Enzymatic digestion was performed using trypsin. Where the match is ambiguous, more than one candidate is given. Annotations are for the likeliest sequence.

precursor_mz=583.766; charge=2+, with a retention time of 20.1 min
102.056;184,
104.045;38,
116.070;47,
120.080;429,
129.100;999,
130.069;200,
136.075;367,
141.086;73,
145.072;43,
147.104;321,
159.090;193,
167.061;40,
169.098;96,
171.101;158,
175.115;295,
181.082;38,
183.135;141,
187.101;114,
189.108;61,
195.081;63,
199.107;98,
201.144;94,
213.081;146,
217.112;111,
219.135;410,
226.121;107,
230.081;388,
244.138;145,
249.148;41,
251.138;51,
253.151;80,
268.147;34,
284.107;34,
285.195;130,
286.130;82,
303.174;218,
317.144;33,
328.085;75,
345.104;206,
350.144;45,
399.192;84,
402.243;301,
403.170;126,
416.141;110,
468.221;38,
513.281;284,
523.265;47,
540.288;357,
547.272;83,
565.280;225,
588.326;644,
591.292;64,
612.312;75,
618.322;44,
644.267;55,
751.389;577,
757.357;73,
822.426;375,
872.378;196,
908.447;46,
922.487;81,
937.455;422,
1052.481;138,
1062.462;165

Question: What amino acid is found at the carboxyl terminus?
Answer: It is arginine (R).

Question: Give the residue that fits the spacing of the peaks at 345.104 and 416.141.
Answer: The difference is 71.037, which corresponds to alanine (A), residue mass 71.037.

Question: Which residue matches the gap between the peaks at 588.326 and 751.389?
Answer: The gap amounts to 163.063; the matching residue is tyrosine (Y) at residue mass 163.063.

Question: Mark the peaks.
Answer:
Imm-Y 136.075
Imm-W 159.090
y3 303.174
b3 345.104
y4 402.243
b4 416.141
y5 588.326
y6 751.389
y7 822.426
y8 937.455
y9 1052.481

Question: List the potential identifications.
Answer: NDDAYWVAGR, probability 99%

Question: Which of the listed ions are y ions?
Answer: y3, y4, y5, y6, y7, y8 and y9.

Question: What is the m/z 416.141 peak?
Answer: That's b4 at m/z 416.141, in other words the first 4 residues (NDDA), charge 1+.

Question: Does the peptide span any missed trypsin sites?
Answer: No missed sites.